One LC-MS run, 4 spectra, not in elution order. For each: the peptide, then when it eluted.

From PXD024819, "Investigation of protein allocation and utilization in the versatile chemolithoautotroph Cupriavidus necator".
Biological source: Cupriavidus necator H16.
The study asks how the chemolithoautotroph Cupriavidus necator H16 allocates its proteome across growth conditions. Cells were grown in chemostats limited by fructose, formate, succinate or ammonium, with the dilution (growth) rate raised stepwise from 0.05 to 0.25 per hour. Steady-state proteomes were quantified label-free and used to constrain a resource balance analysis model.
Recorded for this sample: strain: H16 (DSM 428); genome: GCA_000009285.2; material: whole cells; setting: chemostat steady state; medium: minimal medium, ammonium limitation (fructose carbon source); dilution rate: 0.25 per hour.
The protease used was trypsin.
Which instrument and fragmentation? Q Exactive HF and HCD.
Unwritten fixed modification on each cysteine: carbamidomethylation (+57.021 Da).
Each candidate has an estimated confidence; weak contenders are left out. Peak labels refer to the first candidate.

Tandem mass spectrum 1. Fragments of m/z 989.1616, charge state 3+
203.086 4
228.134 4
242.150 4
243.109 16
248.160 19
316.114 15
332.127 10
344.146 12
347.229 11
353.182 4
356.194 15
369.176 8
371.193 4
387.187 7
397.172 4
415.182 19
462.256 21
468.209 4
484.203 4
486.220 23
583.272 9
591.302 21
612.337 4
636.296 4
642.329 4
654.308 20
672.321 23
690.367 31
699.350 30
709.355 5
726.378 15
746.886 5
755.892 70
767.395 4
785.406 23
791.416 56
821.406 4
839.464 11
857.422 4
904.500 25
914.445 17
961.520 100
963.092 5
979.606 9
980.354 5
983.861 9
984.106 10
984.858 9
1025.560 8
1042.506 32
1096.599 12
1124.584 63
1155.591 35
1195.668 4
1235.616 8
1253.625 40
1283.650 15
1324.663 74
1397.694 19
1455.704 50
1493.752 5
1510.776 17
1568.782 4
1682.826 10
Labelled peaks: 203.086 = int(MA), 228.134 = int(NL), 242.150 = int(QI), 243.109 = int(QN), 248.160 = y2, 316.114 = b3, 332.127 = int(MAE), 344.146 = int(N[Deamidated]EV), 347.229 = y3, 353.182 = int(IEQ-18), 356.194 = int(IQN), 371.193 = int(IEQ), 387.187 = a4, 397.172 = b4-18, 415.182 = b4, 462.256 = y4, 468.209 = b5-18, 486.220 = b5, 591.302 = y5, 654.308 = b7-18, 672.321 = b7, 690.367 = y6, 767.395 = b8-18, 785.406 = b8, 791.416 = y7, 904.500 = y8, 914.445 = b9, 961.520 = y9, 1042.506 = b10, 1124.584 = y10, 1155.591 = b11, 1235.616 = y11-18, 1253.625 = y11, 1283.650 = b12, 1324.663 = y12, 1397.694 = b13, 1455.704 = y13, 1493.752 = b14-17, 1510.776 = b14, 1568.782 = y14, 1682.826 = y15
Interpretation: AN[Deamidated]EVASVIEQIQNLMAEYGLTVEDVTK
Chance of being right: 0.95
tR = 99.3 min

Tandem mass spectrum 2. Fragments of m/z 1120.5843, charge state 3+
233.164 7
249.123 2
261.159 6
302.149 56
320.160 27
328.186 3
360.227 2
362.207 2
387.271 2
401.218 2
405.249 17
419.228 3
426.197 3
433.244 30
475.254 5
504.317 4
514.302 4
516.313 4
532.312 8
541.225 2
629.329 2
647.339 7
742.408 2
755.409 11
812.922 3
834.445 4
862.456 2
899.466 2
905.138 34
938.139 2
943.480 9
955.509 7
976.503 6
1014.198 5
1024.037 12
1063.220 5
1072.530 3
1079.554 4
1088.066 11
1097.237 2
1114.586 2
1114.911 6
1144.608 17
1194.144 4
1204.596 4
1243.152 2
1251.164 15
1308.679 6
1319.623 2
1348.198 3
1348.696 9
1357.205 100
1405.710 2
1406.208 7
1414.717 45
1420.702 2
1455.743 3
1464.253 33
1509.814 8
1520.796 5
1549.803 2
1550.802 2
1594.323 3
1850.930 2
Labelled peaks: 233.164 = int(FI-28), 249.123 = int(TF), 261.159 = int(FI), 302.149 = b3-18, 320.160 = b3, 328.186 = int(IVD), 360.227 = int(FIV), 362.207 = int(TFI), 387.271 = y3, 405.249 = a4, 426.197 = int(PDNV), 433.244 = b4, 475.254 = int(FIVD), 504.317 = a5, 514.302 = b5-18, 516.313 = y4, 532.312 = b5, 629.329 = b6-18, 647.339 = b6, 742.408 = y6, 755.409 = y13^2, 812.922 = y14^2, 862.456 = y15^2, 955.509 = y17^2, 1014.198 = y27^3, 1024.037 = y18^2, 1063.220 = y28^3, 1072.530 = b10, 1079.554 = y19-17^2, 1088.066 = y19^2, 1114.586 = precursor-18^3, 1114.911 = precursor-17^3, 1144.608 = y20^2, 1194.144 = y21^2, 1251.164 = y22^2, 1308.679 = y23^2, 1348.198 = y24-18^2, 1348.696 = y24-17^2, 1357.205 = y24^2, 1405.710 = y25-18^2, 1406.208 = y25-17^2, 1414.717 = y25^2, 1455.743 = y26-17^2, 1464.253 = y26^2, 1509.814 = y13, 1520.796 = y27^2, 1549.803 = b14, 1550.802 = b14 13C, 1594.323 = y28^2, 1850.930 = b17
Interpretation: ATFIVDPDNVIQHVSVN[Deamidated]NLNVGRNPEEVLR
Chance of being right: 0.99
tR = 55.1 min

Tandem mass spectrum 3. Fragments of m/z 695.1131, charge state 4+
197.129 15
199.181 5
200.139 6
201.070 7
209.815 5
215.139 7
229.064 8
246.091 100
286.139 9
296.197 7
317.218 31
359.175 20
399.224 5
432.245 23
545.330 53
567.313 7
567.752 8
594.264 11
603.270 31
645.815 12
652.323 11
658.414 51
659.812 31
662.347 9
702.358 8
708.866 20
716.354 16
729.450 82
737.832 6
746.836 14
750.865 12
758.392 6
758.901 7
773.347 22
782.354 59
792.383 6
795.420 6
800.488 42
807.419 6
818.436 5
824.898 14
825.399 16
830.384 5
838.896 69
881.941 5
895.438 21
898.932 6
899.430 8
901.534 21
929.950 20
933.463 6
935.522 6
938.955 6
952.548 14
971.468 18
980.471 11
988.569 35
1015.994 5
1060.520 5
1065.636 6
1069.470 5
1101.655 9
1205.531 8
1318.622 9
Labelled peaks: 197.129 = int(PV), 229.064 = b2-17, 246.091 = b2, 286.139 = int(LN[Deamidated]G), 317.218 = y3, 359.175 = b3, 399.224 = int(LLN[Deamidated]G), 432.245 = y4, 545.330 = y5, 658.414 = y6, 702.358 = b6, 729.450 = y7, 737.832 = b13-18^2, 746.836 = b13^2, 773.347 = b14-18^2, 782.354 = b14^2, 800.488 = y8, 830.384 = b15-17^2, 838.896 = b15^2, 895.438 = b16^2, 901.534 = y9, 929.950 = b17-18^2, 938.955 = b17^2, 980.471 = b18-18^2, 988.569 = y10, 1015.994 = b19-18^2, 1060.520 = b20^2, 1069.470 = b9, 1101.655 = y11
Interpretation: MNIPVFHDDQHGTAIISTAALLN[Deamidated]GLK
Chance of being right: 0.99
tR = 57.7 min

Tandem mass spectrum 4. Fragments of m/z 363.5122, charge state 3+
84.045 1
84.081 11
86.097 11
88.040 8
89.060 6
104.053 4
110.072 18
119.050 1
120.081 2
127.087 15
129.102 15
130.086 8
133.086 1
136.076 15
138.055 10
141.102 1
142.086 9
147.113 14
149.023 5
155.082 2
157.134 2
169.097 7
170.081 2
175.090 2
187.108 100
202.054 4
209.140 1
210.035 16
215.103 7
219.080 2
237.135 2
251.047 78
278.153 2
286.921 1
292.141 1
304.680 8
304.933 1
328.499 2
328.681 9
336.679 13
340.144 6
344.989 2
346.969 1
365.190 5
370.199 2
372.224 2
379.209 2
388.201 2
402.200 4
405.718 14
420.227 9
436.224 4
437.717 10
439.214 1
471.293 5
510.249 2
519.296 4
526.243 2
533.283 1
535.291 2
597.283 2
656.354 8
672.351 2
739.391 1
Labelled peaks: 84.081 = K-17 immonium, 88.040 = a1, 104.053 = M immonium, 110.072 = H immonium, 129.102 = y1-18, 130.086 = y1-17, 147.113 = y1, 187.108 = a2, 209.140 = int(HV-28), 215.103 = b2, 219.080 = int(AM[Oxidation]), 237.135 = int(HV), 278.153 = y2, 328.681 = y6^2, 370.199 = y7-64^2, 379.209 = int(HVAA), 402.200 = y7^2, 405.718 = y8-64^2, 420.227 = y4, 437.717 = y8^2, 519.296 = y5, 656.354 = y6, 739.391 = y7-64
Interpretation: DVAM[Oxidation]HVAAMK
Chance of being right: 0.90
Next best: DVAMHVAAM[Oxidation]K, probability 0.10
The site of the modification is ambiguous.
tR = 22.4 min